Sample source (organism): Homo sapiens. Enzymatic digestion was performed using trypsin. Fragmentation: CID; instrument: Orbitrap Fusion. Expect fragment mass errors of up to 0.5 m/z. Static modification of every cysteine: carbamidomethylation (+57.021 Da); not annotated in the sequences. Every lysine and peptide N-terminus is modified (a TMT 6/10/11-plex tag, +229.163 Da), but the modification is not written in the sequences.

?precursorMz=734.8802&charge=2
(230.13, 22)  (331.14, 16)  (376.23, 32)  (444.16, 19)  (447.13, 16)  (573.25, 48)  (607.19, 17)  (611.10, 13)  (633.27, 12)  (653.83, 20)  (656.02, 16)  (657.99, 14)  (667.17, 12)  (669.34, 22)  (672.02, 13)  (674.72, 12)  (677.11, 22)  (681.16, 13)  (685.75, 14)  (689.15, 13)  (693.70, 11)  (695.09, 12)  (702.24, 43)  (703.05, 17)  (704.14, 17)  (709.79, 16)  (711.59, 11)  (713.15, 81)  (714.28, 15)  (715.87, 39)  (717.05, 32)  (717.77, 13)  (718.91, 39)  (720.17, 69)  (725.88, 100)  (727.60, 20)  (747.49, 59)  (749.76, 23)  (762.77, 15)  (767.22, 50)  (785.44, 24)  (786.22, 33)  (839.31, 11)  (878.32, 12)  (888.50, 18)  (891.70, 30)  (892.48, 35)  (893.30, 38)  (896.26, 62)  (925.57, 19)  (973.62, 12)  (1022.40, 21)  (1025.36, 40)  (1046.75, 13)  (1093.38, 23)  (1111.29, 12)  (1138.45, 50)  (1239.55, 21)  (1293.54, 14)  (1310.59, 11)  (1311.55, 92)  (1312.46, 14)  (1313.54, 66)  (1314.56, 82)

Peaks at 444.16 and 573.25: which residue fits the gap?
Peak-to-peak difference 129.09; matches glutamate (E), residue mass 129.04.

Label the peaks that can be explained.
331.14 b1
376.23 y1
444.16 b2
447.13 y2
573.25 b3
607.19 y3
702.24 b4
703.05 b4 M+1
725.88 p-H2O 2+
767.22 y4
878.32 y5-H2O
896.26 y5
1022.40 b6
1025.36 y6
1093.38 b7
1138.45 y7

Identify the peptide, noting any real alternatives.
TLEECCAK, almost certain

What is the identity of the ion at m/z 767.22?
The peak at m/z 767.22 belongs to y4, i.e. the last 4 residues (CCAK), charge 1+.